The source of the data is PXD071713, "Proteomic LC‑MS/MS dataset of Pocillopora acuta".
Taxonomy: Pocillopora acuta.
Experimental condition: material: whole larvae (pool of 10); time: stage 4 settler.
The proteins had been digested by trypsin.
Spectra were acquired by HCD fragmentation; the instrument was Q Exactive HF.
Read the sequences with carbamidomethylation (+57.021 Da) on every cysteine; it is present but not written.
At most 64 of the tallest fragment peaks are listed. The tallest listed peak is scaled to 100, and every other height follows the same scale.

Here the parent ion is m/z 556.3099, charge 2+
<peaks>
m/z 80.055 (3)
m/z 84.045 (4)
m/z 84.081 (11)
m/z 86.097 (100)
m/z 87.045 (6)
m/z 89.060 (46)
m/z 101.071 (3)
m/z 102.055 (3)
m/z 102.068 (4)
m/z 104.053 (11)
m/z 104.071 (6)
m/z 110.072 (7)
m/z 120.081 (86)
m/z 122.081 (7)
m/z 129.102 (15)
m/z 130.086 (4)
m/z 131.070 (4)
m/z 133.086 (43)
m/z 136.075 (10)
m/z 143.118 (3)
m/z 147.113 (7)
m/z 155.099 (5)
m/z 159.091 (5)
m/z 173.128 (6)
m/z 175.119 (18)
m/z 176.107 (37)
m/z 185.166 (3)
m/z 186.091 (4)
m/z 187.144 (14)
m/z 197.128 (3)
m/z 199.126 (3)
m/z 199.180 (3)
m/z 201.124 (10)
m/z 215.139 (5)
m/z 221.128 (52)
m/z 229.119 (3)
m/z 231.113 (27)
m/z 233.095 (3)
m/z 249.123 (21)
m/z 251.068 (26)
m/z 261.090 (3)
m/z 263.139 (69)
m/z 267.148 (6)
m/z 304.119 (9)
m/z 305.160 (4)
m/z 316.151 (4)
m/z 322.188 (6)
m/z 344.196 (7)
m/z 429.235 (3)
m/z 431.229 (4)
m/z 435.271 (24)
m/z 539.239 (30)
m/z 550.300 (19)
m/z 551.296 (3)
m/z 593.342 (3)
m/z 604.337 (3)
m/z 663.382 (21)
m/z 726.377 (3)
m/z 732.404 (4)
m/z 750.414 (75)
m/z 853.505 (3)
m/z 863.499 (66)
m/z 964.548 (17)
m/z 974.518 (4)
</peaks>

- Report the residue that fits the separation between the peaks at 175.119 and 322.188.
  A difference of 147.069 is observed; it matches phenylalanine (F), residue mass 147.068.

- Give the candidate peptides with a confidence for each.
  FTLSLDLFR
Confidence: 99%
Alternative assignments: none in contention

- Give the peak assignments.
  m/z 86.097: L/I immonium
m/z 120.081: F immonium
m/z 750.414: y6
m/z 863.499: y7
m/z 221.128: a2
m/z 231.113: b2-18
m/z 435.271: y3
m/z 249.123: b2
m/z 663.382: y5
m/z 550.300: y4
m/z 175.119: y1
m/z 964.548: y8
m/z 187.144: int(TL-28)
m/z 201.124: int(LS)
m/z 344.196: b3-18
m/z 173.128: int(LS-28)
m/z 322.188: y2
m/z 215.139: int(TL)
m/z 431.229: b4-18
m/z 316.151: int(SLD)
m/z 732.404: y6-18
m/z 305.160: y2-17
m/z 229.119: int(LD)
m/z 429.235: int(LSLD)
m/z 197.128: int(TL-18)

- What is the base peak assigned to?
  Peak at m/z 86.097, assigned L/I immonium: the immonium ion of leucine or isoleucine.

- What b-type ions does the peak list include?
  b2.